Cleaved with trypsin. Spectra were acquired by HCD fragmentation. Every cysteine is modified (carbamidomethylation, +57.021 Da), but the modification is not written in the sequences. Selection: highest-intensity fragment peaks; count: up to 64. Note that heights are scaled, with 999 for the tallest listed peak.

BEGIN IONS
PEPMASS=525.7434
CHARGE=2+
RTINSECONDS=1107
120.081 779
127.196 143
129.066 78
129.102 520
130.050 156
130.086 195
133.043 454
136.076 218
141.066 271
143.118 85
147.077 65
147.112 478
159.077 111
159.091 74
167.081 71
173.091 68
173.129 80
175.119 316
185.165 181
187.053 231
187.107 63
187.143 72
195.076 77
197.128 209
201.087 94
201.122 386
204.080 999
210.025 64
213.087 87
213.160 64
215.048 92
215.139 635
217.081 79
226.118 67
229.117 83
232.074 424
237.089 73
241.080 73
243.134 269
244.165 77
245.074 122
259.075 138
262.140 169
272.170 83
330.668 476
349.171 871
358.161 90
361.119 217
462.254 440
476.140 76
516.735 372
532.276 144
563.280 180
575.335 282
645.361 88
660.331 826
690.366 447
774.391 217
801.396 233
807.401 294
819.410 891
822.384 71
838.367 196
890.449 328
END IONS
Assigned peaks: 147.112 = y1+ +K, 262.140 = y2+ +D, 349.171 = y3+ +S, 462.254 = y4+ +I, 575.335 = y5+ +L, 690.366 = y6+ +D, 819.410 = y7+ +E, 890.449 = y8+ +A, 232.074 = b2+ +CA, 361.119 = b3+ +E, 476.140 = b4+ +D, 129.102 = y1-H2O+, 130.086 = y1-NH3+, 801.396 = y7-H2O+, 133.043 = a1+, 204.080 = a2+, 516.735 = p-H2O++, 173.091 = AE-CO internal, 173.129 = IS-CO internal, 201.087 = AE internal, 201.122 = IS internal, 217.081 = ED-CO internal, 229.117 = DL internal, 245.074 = ED internal, 358.161 = EDL internal
Proposed sequence: CAEDLISDK, very high, 99%
Modified residues: only the fixed ones | Molecular formula: C42H71N11O18S | Mass error: +2.2 ppm | Matched intensity: 53% | Backbone bonds with an ion: 8 of 8 | Precursor neutral mass: 1049.472 Da